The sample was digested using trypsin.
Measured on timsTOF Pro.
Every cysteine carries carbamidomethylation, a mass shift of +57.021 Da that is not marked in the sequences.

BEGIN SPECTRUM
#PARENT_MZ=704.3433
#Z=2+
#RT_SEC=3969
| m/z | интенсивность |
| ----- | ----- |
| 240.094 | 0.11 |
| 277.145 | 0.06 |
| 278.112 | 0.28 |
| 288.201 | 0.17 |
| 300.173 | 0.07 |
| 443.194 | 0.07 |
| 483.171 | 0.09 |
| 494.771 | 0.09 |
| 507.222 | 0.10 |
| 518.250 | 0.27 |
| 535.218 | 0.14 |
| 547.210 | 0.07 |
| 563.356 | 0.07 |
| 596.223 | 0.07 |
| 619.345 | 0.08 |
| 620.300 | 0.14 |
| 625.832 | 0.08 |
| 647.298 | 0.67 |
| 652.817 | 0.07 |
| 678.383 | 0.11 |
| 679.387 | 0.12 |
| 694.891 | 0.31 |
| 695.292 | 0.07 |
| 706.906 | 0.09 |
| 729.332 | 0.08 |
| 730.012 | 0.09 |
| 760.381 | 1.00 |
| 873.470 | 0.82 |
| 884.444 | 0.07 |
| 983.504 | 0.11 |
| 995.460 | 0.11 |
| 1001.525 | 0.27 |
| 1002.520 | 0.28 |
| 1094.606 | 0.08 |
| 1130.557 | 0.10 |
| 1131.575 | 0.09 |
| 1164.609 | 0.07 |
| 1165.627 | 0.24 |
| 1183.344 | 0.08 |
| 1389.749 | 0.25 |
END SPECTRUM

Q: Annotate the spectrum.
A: 288.201 (y2 +LR), 518.250 (y4 +DD), 647.298 (y5 +E), 760.381 (y6 +L), 873.470 (y7 +I), 1001.525 (y8 +Q), 1130.557 (y9 +E), 278.112 (b2 +NY), 535.218 (b4 +EQ), 983.504 (y8-H2O), 507.222 (a4), 1002.520 (y8 isotope)

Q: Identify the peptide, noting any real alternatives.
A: NYEQILEDDLR
Conf.: 99%
Could also be: none

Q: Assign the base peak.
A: It is y6 at m/z 760.381: the last 6 residues (LEDDLR), charge 1+.